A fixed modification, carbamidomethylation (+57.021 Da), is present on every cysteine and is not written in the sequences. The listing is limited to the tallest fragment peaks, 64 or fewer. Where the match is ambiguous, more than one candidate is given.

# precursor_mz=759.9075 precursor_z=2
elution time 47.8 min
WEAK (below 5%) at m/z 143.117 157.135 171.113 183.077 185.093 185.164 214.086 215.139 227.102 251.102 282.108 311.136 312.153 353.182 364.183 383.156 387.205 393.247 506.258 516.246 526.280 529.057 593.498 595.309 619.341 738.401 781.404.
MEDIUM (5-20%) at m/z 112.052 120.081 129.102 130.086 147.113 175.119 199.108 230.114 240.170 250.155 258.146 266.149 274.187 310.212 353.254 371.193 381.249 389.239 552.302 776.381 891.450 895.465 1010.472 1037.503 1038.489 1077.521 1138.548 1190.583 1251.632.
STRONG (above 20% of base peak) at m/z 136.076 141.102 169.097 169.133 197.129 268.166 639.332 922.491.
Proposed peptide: APVLTDPSVSYLEK
How sure: very high, 99%
Modified residues: none
Calculated monoisotopic mass: 1517.7977 Da
Precursor mass error: +1.8 ppm
Cleavages seen: 10 of 13
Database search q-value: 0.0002
Stretches of unproven order: A1-P2, P7-S8, L12-E13
Peak assignments:
129.102 → y1-H2O
130.086 → y1-NH3
136.076 → imm. Y
141.102 → a2
147.113 → y1
169.097 → b2
169.133 → int. PV-CO
185.093 → int. PS
197.129 → int. PV
215.139 → int. LT
240.170 → a3
250.155 → b3-H2O
251.102 → int. SY
258.146 → y2-H2O
268.166 → b3
310.212 → int. PVL
353.254 → a4
364.183 → int. SYL
371.193 → int. PSVS
381.249 → b4
389.239 → y3
552.302 → y4
639.332 → y5
738.401 → y6
781.404 → b8
922.491 → y8
1037.503 → y9
1138.548 → y10
1251.632 → y11

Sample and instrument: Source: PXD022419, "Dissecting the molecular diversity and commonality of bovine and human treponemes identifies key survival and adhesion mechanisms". Enzyme: trypsin. Which instrument? Q Exactive.